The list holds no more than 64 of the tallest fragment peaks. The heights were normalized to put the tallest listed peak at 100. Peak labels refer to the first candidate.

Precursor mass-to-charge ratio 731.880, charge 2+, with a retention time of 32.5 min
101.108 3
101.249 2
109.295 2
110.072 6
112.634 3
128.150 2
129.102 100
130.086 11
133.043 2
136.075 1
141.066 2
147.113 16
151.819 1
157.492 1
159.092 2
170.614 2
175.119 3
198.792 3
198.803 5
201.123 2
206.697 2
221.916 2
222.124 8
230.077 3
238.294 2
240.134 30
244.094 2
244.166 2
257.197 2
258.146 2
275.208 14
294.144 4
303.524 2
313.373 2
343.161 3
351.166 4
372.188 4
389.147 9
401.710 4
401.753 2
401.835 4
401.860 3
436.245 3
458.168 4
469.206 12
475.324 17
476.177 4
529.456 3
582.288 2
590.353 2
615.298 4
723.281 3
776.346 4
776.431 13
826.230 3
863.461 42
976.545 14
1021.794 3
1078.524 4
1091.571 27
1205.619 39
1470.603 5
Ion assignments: [(147.113, "y1+"), (275.208, "y2+"), (475.324, "y4+"), (590.353, "y5+"), (776.431, "y6+"), (863.461, "y7+"), (976.545, "y8+"), (1091.571, "y9+"), (1205.619, "y10+"), (258.146, "b2+"), (372.188, "b3+"), (129.102, "y1-H2O+"), (130.086, "y1-NH3+"), (257.197, "y2-H2O+"), (240.134, "b2-H2O+"), (469.206, "b4-H2O+"), (582.288, "b5-H2O+"), (201.123, "internal LS"), (230.077, "internal ND"), (343.161, "internal NDL"), (389.147, "internal SWD"), (476.177, "internal SWDS"), (101.108, "immonium K"), (159.092, "immonium W")]
Possible peptides:
  EKNDLSWDSIKK - confident
Modifications: none
Calculated mass: 1461.7464 Da
Measured neutral mass: 1461.745 Da
Order not fixed by the main ion series: E1-K2, S9-I10

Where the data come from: Species sampled: Schistosoma mansoni. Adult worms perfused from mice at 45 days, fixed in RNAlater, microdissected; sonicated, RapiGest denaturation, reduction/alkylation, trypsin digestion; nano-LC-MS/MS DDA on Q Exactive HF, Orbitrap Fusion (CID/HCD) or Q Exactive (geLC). Sample details: material: esophageal fragment; time: adult, 45 days after mouse infection. The peptides come from proteins digested with trypsin.